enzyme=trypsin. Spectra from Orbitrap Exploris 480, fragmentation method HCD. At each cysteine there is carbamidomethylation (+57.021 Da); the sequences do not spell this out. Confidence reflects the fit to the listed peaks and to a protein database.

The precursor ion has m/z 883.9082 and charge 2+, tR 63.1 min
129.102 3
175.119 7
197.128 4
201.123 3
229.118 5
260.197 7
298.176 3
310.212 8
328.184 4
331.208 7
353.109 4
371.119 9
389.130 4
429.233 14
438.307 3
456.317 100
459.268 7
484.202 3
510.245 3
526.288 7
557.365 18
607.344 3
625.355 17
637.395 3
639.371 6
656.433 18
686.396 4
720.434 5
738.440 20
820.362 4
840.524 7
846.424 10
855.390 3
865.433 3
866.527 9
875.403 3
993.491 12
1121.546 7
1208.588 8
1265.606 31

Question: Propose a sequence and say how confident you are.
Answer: EDGSIGSQFCQVQGVR (0.99)

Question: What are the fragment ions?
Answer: 1265.61 = y11+ | 993.49 = y8+ | 846.42 = y7+ | 371.12 = b4-H2O+ | 1208.59 = y10+ | 175.12 = y1+ | 459.27 = y4+ | 1121.55 = y9+ | 331.21 = y3+ | 686.40 = y6+ | 389.13 = b4+ | 484.20 = b5-H2O+ | 875.40 = prec-NH3++

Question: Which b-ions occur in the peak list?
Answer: b4.

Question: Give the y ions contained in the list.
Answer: y1, y3, y4, y6, y7, y8, y9, y10 and y11.

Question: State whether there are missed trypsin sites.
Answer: It has none.

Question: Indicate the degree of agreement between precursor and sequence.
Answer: theoretical_mz=883.9099; error=-2.0 ppm.